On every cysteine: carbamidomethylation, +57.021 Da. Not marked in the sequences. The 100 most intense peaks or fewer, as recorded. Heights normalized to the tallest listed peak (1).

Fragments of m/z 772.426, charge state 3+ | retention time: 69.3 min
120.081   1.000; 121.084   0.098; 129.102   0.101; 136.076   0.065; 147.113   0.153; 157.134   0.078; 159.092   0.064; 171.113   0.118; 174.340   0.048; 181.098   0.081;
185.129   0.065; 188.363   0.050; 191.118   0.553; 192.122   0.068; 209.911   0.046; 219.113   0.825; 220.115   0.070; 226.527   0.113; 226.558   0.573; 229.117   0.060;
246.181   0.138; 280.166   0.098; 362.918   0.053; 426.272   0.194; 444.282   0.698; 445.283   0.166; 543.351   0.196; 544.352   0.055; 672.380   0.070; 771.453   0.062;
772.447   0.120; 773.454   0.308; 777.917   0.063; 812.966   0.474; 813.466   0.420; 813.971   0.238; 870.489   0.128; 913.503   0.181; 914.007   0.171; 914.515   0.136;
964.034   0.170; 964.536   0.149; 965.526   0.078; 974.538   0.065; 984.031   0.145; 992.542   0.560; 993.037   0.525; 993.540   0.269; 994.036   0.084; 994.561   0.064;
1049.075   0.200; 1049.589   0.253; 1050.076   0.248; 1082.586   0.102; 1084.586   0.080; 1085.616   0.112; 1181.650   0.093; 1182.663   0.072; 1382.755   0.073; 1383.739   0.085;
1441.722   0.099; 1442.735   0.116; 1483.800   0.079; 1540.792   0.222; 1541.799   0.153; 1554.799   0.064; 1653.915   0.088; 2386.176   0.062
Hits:
1. FALGTSNPSALRETVVEVPTVK: confident
PTMs: none | Molecular formula: C103H171N27O33 | Theoretical neutral mass: 2314.2533 Da | Backbone bonds with an ion: 10 of 21 | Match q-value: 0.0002 | Measured neutral mass: 2314.256 Da | Stretches of unproven order: S6-N7, P8-E17, P19-T20
Explained peaks: immonium F (120.081); immonium F M+1 (121.084); y1-H2O+ (129.102); y1+ (147.113); internal AL-CO (157.134); internal LG (171.113); internal AL (185.129); a2+ (191.118); a2+ M+1 (192.122); b2+ (219.113); b2+ M+1 (220.115); internal VE (229.117); y2+ (246.181); y4-H2O+ (426.272); y4+ (444.282); y4+ M+1 (445.283); y5+ (543.351); y5+ M+1 (544.352); y15++ (812.966); y15++ M+1 (813.466); y15++ M+2 (813.971); y17++ (913.503); y17++ M+1 (914.007); y17++ M+2 (914.515); y18++ (964.034); y18++ M+1 (964.536); y19-NH3++ (984.031); y19++ (992.542); y19++ M+1 (993.037); y19++ M+2 (993.540); y19++ M+3 (994.036); y20++ (1049.075); y21++ (1084.586)

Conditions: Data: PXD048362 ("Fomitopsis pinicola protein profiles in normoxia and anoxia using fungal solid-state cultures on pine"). Taxonomy: Fomitopsis pinicola. Proteolysis: trypsin. For these measurements the instrument was Orbitrap Exploris 480.